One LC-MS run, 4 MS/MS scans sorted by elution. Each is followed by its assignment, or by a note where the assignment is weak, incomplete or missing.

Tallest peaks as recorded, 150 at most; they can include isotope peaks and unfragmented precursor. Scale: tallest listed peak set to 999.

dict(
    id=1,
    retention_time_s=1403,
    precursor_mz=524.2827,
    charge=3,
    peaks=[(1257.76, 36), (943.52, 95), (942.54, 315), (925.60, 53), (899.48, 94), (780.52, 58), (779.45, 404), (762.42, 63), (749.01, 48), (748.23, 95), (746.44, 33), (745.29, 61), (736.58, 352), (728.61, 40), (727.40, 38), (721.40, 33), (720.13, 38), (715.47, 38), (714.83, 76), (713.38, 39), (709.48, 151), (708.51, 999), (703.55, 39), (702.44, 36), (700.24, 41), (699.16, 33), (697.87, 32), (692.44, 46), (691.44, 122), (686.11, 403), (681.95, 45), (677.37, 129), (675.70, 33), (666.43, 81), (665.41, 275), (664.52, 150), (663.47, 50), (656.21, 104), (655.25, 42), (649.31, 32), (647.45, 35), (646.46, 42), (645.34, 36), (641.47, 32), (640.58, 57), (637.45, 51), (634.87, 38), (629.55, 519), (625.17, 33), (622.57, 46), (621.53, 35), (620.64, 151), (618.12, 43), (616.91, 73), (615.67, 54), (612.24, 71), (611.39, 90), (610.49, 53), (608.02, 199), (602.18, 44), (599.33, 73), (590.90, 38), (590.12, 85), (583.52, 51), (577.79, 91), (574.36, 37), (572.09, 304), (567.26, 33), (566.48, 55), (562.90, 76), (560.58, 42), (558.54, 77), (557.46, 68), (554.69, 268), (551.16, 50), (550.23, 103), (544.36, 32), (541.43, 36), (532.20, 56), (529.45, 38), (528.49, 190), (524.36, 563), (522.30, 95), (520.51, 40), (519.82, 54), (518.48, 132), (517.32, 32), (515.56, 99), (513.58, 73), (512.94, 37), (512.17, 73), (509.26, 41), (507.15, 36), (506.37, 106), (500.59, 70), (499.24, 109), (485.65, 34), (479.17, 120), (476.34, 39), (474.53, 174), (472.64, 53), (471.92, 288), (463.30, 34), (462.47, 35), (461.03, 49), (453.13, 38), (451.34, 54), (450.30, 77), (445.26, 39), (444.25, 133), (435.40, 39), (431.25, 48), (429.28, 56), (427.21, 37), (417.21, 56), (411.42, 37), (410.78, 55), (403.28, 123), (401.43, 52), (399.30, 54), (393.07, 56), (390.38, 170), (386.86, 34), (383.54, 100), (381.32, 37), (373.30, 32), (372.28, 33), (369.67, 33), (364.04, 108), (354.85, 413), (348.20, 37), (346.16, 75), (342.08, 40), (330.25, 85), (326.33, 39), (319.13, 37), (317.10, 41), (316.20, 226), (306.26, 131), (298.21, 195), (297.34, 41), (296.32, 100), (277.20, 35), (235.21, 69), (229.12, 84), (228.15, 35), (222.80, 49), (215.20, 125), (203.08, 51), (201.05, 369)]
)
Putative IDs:
- VTLDSLYAPHAGK[Carbamyl]R - 70%
- something else - 30%
Explained peaks:
m/z 201.05: b2
m/z 296.32: b3-H2O
m/z 354.85: y6^2
m/z 390.38: y7^2
m/z 403.28: y3
m/z 429.28: b4
m/z 471.92: y8^2 or b9-H2O^2
m/z 474.53: y4
m/z 518.48: prec-H2O^3
m/z 528.49: y9^2
m/z 572.09: y10^2
m/z 611.39: y5
m/z 629.55: y11^2 or b6
m/z 686.11: y12^2
m/z 691.44: y6-NH3
m/z 692.44: y6-NH3 M+1
m/z 708.51: y6
m/z 709.48: y6 M+1
m/z 736.58: y13^2
m/z 779.45: y7
m/z 780.52: y7 M+1
m/z 942.54: y8
m/z 943.52: y8 M+1
m/z 1257.76: y11

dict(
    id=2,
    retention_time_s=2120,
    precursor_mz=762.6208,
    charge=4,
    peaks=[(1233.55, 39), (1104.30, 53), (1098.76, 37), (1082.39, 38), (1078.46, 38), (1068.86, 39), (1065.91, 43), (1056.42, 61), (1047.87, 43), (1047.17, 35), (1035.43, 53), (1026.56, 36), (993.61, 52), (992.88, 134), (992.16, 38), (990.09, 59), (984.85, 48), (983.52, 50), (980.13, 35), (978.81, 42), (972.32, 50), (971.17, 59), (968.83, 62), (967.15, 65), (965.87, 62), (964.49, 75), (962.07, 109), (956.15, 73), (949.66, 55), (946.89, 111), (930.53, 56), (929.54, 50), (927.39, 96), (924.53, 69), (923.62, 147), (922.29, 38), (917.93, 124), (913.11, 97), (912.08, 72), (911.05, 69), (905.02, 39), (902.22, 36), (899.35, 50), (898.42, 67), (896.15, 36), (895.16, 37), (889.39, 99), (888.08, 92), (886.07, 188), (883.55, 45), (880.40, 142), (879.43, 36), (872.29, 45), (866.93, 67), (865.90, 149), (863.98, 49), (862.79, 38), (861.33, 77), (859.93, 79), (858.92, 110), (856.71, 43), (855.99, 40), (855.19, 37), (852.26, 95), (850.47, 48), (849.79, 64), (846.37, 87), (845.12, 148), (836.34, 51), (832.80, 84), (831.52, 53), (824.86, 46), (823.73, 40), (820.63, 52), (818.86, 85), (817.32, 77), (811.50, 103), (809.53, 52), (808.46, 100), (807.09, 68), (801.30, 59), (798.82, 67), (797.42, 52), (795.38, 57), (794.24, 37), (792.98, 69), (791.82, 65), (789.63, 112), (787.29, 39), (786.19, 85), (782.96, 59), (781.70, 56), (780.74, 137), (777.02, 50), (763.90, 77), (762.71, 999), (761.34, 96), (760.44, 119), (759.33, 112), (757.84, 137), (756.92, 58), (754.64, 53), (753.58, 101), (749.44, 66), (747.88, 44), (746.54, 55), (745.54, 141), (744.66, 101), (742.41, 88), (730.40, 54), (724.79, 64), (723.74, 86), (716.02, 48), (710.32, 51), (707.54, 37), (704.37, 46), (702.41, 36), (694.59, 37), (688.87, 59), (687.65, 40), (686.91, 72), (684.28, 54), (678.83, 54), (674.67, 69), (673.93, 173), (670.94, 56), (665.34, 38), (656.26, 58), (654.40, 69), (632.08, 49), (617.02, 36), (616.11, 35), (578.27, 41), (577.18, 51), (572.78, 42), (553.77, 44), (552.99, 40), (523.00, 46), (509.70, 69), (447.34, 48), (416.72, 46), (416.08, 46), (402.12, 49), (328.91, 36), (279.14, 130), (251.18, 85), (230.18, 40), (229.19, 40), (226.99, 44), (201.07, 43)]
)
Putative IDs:
- YDIGKFC[Carbamidomethyl]ANSDSENVLEC[Carbamidomethyl]LTNTKIVR with an M+1 precursor - 98%
Elemental formula: C129H208N36O45S2
Calculated monoisotopic mass: 3045.4536 Da
Protein: Golgi apparatus protein 1 homolog (F14E5.2, Q19459)
Position in protein: 841-866
Explained peaks:
m/z 251.18: a2
m/z 279.14: b2
m/z 577.18: b5
m/z 730.40: y6
m/z 744.66: b13^2
m/z 780.74: y13^2
m/z 801.30: b14^2
m/z 831.52: y7
m/z 845.12: y14^2
m/z 927.39: a8 or y8-NH3
m/z 1233.55: y10

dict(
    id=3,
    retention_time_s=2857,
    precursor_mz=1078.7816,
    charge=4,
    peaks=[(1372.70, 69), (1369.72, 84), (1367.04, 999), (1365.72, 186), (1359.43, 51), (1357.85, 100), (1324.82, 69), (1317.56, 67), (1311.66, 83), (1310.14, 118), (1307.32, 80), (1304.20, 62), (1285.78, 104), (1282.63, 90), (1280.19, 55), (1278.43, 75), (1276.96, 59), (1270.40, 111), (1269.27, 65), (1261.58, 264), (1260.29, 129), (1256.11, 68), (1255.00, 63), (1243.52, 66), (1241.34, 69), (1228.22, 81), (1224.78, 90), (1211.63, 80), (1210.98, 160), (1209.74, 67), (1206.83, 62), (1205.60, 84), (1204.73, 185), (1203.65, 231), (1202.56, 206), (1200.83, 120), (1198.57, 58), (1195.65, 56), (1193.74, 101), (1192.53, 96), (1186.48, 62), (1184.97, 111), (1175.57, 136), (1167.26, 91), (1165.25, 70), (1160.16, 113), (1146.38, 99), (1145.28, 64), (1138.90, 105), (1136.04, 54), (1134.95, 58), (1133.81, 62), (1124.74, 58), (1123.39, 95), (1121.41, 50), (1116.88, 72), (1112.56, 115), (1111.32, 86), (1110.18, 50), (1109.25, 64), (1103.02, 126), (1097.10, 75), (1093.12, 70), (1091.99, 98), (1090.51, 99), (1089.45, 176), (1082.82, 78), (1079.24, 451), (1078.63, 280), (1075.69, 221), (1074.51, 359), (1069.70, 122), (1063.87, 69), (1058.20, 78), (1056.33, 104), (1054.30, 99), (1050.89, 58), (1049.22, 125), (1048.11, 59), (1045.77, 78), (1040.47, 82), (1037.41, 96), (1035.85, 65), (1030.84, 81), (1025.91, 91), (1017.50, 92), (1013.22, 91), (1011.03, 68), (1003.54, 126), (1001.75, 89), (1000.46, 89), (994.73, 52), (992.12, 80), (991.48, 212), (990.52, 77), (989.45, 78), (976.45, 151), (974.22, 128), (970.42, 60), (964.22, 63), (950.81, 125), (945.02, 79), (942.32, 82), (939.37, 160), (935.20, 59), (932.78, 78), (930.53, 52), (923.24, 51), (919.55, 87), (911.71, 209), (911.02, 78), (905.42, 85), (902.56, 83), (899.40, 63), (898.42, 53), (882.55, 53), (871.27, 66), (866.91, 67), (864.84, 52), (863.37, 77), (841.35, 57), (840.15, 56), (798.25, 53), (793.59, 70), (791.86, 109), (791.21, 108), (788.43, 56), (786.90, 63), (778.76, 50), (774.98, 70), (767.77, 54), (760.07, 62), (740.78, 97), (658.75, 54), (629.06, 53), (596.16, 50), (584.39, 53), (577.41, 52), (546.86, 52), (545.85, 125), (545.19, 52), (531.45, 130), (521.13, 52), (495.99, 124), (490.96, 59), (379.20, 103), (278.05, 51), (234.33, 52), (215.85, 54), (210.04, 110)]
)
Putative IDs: unidentified

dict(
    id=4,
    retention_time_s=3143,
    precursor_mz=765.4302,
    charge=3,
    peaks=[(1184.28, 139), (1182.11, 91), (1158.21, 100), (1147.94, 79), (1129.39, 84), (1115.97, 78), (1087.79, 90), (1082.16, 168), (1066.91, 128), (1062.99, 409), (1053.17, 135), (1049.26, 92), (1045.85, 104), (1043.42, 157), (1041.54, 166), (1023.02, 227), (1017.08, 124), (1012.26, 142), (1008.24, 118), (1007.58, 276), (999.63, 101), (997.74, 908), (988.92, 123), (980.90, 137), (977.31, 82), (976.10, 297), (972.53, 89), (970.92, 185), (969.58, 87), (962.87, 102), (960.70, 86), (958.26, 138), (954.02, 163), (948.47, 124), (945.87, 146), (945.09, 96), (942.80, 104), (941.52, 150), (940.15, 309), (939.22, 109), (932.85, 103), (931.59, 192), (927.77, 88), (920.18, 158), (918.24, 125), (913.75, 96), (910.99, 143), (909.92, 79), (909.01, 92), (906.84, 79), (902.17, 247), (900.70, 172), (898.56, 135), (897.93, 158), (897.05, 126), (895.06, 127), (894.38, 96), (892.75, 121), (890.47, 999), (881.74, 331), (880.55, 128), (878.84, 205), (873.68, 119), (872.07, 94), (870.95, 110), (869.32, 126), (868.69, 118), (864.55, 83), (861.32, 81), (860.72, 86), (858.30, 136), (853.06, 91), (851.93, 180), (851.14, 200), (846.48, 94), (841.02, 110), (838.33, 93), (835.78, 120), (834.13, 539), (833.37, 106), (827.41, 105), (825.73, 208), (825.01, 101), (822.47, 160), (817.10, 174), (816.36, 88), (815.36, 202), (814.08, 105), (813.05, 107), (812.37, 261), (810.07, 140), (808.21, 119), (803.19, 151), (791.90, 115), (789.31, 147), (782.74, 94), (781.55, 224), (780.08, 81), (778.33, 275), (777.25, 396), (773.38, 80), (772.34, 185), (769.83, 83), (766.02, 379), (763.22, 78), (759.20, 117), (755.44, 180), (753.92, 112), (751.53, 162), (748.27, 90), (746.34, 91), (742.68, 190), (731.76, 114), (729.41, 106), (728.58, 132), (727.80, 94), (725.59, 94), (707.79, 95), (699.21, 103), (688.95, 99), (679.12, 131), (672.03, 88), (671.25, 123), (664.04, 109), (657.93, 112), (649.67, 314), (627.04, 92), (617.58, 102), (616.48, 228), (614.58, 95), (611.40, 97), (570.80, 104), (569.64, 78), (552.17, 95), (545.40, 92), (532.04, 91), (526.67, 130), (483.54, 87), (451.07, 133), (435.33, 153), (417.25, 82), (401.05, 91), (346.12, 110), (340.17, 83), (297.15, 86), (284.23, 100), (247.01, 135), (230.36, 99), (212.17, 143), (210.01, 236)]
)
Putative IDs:
- GIMDVLIRVPK[Carbamyl]EQGVAALWR - 80%
- something else - 20%
Explained peaks:
m/z 417.25: b4
m/z 545.40: y4
m/z 616.48: y5
m/z 617.58: y5 M+1
m/z 649.67: y11^2
m/z 699.21: y12^2
m/z 742.68: b7
m/z 777.25: y13^2
m/z 890.47: y15^2
m/z 898.56: b8
m/z 900.70: y8
m/z 997.74: b9
m/z 1062.99: y18^2

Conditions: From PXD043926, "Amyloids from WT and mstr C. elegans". Source species: Caenorhabditis elegans. The study profiles the amyloid proteome of Caenorhabditis elegans, comparing wild-type (N2) worms with an mstr strain. Amyloids were enriched from young adult worms and analysed by bottom-up proteomics. Peptides were generated by digestion with trypsin. Setup: Orbitrap Fusion Lumos, HCD. Fragments were measured at unit resolution, so match them within 0.5 m/z.